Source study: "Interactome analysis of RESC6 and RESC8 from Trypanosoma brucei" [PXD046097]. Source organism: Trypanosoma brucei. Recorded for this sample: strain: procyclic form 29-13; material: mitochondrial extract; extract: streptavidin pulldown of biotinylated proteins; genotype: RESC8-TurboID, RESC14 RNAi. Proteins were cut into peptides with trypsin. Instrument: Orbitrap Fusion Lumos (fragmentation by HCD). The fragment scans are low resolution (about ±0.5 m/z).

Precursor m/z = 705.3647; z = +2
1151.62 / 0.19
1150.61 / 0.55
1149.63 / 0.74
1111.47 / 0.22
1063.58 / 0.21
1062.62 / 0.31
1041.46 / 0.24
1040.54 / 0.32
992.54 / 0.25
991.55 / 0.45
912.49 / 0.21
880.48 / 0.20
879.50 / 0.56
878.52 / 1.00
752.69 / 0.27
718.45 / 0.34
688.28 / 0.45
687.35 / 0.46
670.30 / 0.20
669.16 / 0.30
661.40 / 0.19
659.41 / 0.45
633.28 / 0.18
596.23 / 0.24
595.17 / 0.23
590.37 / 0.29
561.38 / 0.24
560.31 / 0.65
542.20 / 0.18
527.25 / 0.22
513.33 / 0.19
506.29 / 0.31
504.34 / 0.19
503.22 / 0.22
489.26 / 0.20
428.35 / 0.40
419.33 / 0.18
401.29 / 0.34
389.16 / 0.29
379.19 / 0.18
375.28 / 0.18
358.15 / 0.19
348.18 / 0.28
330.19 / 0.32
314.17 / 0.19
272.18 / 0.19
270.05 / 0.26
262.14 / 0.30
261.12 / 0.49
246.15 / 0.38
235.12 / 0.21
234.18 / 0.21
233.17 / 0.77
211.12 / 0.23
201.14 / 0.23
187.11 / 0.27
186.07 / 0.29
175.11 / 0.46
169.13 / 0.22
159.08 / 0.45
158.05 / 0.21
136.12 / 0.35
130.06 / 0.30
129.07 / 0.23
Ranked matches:
* FLSAIC[+57.0215]QTNISR 0.99
Modifications: carbamidomethylation on C6
Backbone bonds with an ion: 9 of 11
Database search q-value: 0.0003
Observed mass: 1408.715 Da
Residues whose order the peaks leave open: F1-L2, I10-S11
Annotation: 175.11 = y_1, 375.28 = y_3, 489.26 = y_4, 590.37 = y_5, 718.45 = y_6, 878.52 = y_7, 991.55 = y_8, 1062.62 = y_9, 1149.63 = y_10, 261.12 = b_2, 348.18 = b_3, 419.33 = b_4, 158.05 = y_1-17, 330.19 = b_3-18, 401.29 = b_4-18, 233.17 = a_2, 879.50 = y_7 iso1, 992.54 = y_8 iso1, 1063.58 = y_9 iso1, 1150.61 = y_10 iso1